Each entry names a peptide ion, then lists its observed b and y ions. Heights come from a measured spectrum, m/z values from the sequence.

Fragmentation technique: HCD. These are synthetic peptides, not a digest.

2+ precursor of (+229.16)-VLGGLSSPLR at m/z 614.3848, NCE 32
175.119 519 y1
288.203 60 y2
329.239 739 b1
385.256 110 y3
442.323 410 b2
472.288 50 y4
499.344 90 b3
556.366 140 b4
559.320 60 y5
669.450 190 b5
672.404 20 y6
729.425 100 y7
756.482 260 b6
786.447 490 y8
843.514 609 b7
899.531 999 y9
1053.651 260 b9

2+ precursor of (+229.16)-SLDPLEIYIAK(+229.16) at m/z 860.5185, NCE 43
317.202 370 b1
376.276 250 y1
430.286 170 b2
447.313 310 y2
545.313 999 b3
560.397 130 y3
642.366 60 b4
723.460 120 y4
755.450 70 b5
836.544 50 y5
884.493 200 b6
965.587 20 y6
997.577 70 b7
1160.640 40 b8
1175.724 60 y8

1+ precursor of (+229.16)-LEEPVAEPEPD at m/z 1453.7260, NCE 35
134.045 20 y1
231.098 420 y2
343.254 370 b1
457.193 60 y4
472.297 759 b2
601.339 999 b3
698.392 480 b4
797.461 569 b5
853.394 10 y8
868.498 470 b6
997.540 300 b7
1094.593 20 b8
1223.636 30 b9

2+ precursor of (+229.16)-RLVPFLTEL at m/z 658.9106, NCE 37
132.102 140 y1
261.145 80 y2
348.242 320 b4^2
362.192 100 y3
386.271 140 b1
421.776 969 b5^2
475.276 20 y4
478.318 999 b6^2
499.355 130 b2
528.842 779 b7^2
593.363 709 b8^2
598.424 380 b3
695.477 20 b4
719.397 60 y6
842.545 500 b5
955.629 280 b6
1056.677 100 b7
1185.719 50 b8

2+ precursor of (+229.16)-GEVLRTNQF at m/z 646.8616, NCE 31
166.086 70 y1
287.192 186 b1
294.145 151 y2
392.748 500 b5^2
416.234 627 b2
443.271 116 b6^2
500.293 465 b7^2
515.303 895 b3
564.322 999 b8^2
628.387 987 b4
665.337 151 y5
778.421 302 y6
784.488 81 b5
877.489 616 y7
999.578 105 b7
1006.532 209 y8

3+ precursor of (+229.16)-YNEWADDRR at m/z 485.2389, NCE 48
166.114 635 y2^2
175.119 999 y1
223.627 554 y3^2
281.141 27 y4^2
316.659 27 y5^2
331.220 122 y2
393.234 391 b1
409.699 40 y6^2
446.247 13 y3
507.276 405 b2
636.319 162 b3

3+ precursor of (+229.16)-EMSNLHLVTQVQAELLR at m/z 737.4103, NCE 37
175.119 190 y1
288.203 30 y2
359.213 40 b1
401.287 60 y3
471.239 669 b6^2
490.253 40 b2
527.781 210 b7^2
530.330 30 y4
601.367 60 y5
627.839 20 b9^2
691.328 559 b4
691.869 30 b10^2
729.425 130 y6
741.403 20 b11^2
804.412 999 b5
828.494 140 y7
941.471 60 b6
956.552 120 y8
1054.555 20 b7
1057.600 410 y9
1156.668 350 y10
1269.753 180 y11
1406.811 20 y12

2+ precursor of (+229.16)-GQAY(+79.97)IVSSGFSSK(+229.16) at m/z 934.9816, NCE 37
287.192 619 b1
376.276 759 y1
415.250 999 b2
463.308 519 y2
486.287 699 b3
550.340 589 y3
697.408 230 y4
729.317 869 b4
754.430 430 y5
841.462 470 y6
842.401 539 b5
928.494 799 y7
941.469 420 b6
1027.562 450 y8
1140.646 180 y9
1172.555 50 b9
1319.623 40 b10
1383.676 50 y10
1454.713 50 y11

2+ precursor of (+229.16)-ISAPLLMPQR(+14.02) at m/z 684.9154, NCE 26
189.135 509 y1
343.254 999 b1
414.246 180 y3
430.286 360 b2
501.323 809 b3
545.286 90 y4
711.460 180 b5
824.544 340 b6
868.507 539 y7
939.544 190 y8
955.585 649 b7
1026.576 749 y9
1180.696 160 b9